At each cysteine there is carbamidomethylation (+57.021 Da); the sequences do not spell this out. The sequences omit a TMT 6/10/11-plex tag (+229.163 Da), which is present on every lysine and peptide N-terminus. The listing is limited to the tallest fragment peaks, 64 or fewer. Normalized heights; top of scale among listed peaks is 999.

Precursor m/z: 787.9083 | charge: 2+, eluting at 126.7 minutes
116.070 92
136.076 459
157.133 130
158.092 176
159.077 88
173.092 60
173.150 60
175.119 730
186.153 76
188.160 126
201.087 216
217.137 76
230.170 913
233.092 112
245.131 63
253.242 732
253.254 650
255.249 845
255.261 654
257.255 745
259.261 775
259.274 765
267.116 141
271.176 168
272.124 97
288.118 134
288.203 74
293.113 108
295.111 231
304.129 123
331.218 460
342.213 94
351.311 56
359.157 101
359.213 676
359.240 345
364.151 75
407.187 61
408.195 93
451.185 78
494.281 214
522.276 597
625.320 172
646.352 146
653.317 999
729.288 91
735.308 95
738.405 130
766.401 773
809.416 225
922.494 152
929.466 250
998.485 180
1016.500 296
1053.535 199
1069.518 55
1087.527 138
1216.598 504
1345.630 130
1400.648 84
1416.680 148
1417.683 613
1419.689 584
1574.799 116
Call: EYMIYSAEALR
Posterior probability: 99%
Molecular formula: C68[13C]4H112N15[15N]O21S; Monoisotopic mass: 1573.8013 Da; Error: +0.5 ppm; Matched intensity: 55%; Cleavages seen: 10 of 10; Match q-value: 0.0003; From protein: Ubiquinol-cytochrome c reductase core subunit 2 (MGAL_10B022994, A0A8B6BL03); Protein positions: 116-126; Precursor neutral mass: 1573.802 Da; Order not fixed by the main ion series: none
Peak labels: 136.076 (Imm-Y) | 158.092 (y1-NH3) | 159.077 (int SA) | 173.092 (int AE-CO) | 175.119 (y1) | 201.087 (int AE) | 217.137 (int MI-CO) | 230.170 (tag ion) | 245.131 (int MI) | 267.116 (int YM-CO) | 271.176 (y2-NH3) | 272.124 (int AEA) | 288.118 (int SAE) | 288.203 (y2) | 295.111 (int YM) | 331.218 (a1) | 342.213 (y3-NH3) | 359.157 (int SAEA) | 359.213 (b1) | 359.240 (y3) | 408.195 (int YMI) | 451.185 (int YSAE) | 494.281 (a2) | 522.276 (b2) | 625.320 (a3) | 646.352 (y6) | 653.317 (b3) | 738.405 (a4) | 766.401 (b4) | 809.416 (y7) | 922.494 (y8) | 929.466 (b5) | 998.485 (b6-H2O) | 1016.500 (b6) | 1053.535 (y9) | 1069.518 (b7-H2O) | 1087.527 (b7) | 1574.799 (prec)

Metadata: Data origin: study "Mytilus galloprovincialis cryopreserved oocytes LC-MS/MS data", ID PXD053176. The sample was prepared from Mytilus galloprovincialis. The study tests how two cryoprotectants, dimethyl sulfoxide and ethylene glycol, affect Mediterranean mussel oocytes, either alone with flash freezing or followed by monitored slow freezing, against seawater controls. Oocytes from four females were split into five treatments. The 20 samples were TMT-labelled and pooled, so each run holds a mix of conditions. The sample: material: oocytes; multiplexed conditions: seawater control, DMSO 1.5 M, ethylene glycol 1.5 M, each cryoprotectant with flash freezing or monitored slow freezing; fraction: 4. The peptides come from proteins digested with trypsin. The peptides were measured on LTQ Orbitrap Elite.